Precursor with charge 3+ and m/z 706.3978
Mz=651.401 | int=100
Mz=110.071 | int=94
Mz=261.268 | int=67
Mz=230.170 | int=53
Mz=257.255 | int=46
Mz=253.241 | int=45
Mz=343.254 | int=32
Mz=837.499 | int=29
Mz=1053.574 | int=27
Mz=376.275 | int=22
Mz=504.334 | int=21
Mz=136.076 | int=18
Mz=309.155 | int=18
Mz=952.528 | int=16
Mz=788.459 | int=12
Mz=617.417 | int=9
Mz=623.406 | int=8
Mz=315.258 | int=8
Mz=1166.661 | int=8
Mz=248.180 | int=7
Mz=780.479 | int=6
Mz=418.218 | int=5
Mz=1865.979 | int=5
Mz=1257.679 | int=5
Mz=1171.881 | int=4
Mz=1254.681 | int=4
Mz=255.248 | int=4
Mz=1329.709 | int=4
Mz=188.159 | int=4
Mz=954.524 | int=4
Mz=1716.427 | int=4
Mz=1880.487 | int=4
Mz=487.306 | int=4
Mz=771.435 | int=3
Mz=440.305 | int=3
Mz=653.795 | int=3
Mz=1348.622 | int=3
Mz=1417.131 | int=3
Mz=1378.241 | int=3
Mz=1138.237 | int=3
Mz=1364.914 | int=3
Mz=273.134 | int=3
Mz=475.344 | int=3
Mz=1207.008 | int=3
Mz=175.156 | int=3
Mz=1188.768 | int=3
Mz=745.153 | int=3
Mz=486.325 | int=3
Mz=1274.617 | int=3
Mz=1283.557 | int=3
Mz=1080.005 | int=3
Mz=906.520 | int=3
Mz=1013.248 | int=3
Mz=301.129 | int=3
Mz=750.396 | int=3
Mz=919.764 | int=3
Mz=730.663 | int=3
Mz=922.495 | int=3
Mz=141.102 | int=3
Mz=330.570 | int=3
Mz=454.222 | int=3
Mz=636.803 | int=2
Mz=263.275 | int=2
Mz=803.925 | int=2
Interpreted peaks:
y1: 376.28
y2: 504.33
y3: 617.42
y4: 780.48
y5: 837.50
y6: 952.53
y7: 1053.57
y8: 1166.66
b1: 343.25
b2: 440.31
b4: 651.40
b5: 788.46
y2-H2O: 486.33
y2-NH3: 487.31
b5-NH3: 771.44
a1: 315.26
a4: 623.41
int HY-CO: 273.13
int HY: 301.13
int PPN: 309.16
imm(H): 110.07
imm(Y): 136.08
tag ion: 230.17
Suggested sequence: (+229.16)-IPPNHYLTN(+0.98)GYIQK(+229.16) [0.99]
Modified residues: a TMT 6/10/11-plex tag on the N-terminus, deamidation on N9 and a TMT 6/10/11-plex tag on K14; Elemental formula: C93[13C]8H155N21[15N]2O26; Precursor error: -0.3 ppm; Explained intensity: 64%; Backbone bonds with an ion: 12 of 13; From protein: Amine oxidase domain-containing protein (MGAL_10B084711, A0A8B6G0H6); Position in protein: 152-165; Species: Mytilus galloprovincialis; Measured neutral mass: 2116.172 Da

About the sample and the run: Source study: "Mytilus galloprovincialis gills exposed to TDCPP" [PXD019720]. The biological source of the sample is Mytilus galloprovincialis. The sample: run type: fraction series; material: gills; mixed conditions: control, solvent control (acetone) and TDCPP 10 µg/L at 7 and 28 days; extract: high pH reversed-phase peptide fraction; fraction: fraction 6. Digestion of the proteins employed trypsin. Mass spectrometer: LTQ Orbitrap Elite.